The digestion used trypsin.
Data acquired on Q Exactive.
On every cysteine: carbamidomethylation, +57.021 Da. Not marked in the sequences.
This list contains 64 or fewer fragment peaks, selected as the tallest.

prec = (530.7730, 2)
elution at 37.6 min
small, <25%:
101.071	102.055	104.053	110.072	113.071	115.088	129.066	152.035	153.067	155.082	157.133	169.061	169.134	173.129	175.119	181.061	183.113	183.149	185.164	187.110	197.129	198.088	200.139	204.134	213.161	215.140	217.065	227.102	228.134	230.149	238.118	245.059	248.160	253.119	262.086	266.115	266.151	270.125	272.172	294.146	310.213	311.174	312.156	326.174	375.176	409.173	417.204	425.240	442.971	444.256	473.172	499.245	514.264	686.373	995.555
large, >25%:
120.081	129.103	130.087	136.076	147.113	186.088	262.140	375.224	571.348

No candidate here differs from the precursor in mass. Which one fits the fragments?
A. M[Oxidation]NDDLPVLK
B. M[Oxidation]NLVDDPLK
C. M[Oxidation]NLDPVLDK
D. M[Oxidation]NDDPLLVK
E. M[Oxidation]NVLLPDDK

Candidate C. Matched b and y ions per candidate: 2 for A, 4 for B, 7 for C, 2 for D and 3 for E.

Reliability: 99%
Interpreted peaks: imm M (104.053); y1-H2O (129.103); y1-NH3 (130.087); y1 (147.113); b2-CH4SO (198.088); b2-NH3 (245.059); b2 (262.086); y2 (262.140); PVL internal (310.213); b3-CH4SO (311.174); DPV internal (312.156); LDP internal (326.174); b3 (375.176); y3 (375.224); LDPV internal (425.240); b4-NH3 (473.172); y5 (571.348); y6 (686.373)